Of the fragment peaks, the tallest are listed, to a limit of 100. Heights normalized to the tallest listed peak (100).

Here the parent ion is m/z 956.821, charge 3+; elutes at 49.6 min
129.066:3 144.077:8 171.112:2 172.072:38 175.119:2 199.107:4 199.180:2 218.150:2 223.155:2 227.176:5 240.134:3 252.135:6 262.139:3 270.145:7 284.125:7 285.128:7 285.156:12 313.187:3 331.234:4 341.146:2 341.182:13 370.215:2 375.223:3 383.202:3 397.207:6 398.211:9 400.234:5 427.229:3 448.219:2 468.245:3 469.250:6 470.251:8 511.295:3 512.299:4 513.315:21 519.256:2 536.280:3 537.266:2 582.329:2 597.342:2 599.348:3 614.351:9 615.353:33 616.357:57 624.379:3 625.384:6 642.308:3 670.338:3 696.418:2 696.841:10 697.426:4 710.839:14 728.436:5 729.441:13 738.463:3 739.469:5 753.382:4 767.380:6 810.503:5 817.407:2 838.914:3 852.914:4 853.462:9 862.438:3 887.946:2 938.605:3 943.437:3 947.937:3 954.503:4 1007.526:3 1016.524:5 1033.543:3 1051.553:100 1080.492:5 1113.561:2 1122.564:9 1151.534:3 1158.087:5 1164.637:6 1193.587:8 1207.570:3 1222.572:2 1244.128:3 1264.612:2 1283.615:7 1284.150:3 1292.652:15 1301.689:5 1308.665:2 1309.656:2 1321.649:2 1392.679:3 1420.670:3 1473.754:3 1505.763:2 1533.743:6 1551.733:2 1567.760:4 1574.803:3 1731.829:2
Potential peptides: {"(+43.01)-QLPTAAPDKTEVTGDHIPTPQDLPQR": "99%"}
Formula: C123H198N36O43; Share of listed intensity explained: 49%; Bond coverage: 16 of 25; From protein: cAMP-regulated phosphoprotein 19 (ARPP19, P56211); Position in protein: 76-101; Taxon: Homo sapiens
What each peak is: 144.077 is a1; 171.112 is internal-PT-CO; 172.072 is b1; 175.119 is y1; 199.107 is internal-PT; 240.134 is internal-AAP; 252.135 is internal-PTA-H2O; 270.145 is internal-PTA; 284.125 is internal-APD; 285.156 is b2; 341.146 is internal-PQD; 341.182 is internal-PDK; 383.202 is y3-NH3; 400.234 is y3; 427.229 is y7++; 513.315 is y4; 536.280 is b5-H2O; 537.266 is b5-NH3; 670.338 is internal-PDKTEV; 852.914 is b16++; 853.462 is y7; 954.503 is y8; 1007.526 is y18-H2O++; 1016.524 is y18++; 1033.543 is y9-H2O; 1051.553 is y9; 1113.561 is y20-H2O++; 1122.564 is y20++; 1158.087 is y21++; 1164.637 is y10; 1244.128 is y23++; 1284.150 is y24-NH3++; 1292.652 is y24++; 1301.689 is y11; 1473.754 is y13; 1567.760 is b15; 1574.803 is y14

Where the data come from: The origin of the sample is Homo sapiens. Experimental condition: clinical group: histologically normal; time: adult; material: CD4+ T cells; extract: basic reversed-phase peptide fractionation; method: basic reversed-phase fractionation, LTQ Orbitrap Elite; fraction: 01. Digestion enzyme: trypsin. Fragmentation type: HCD.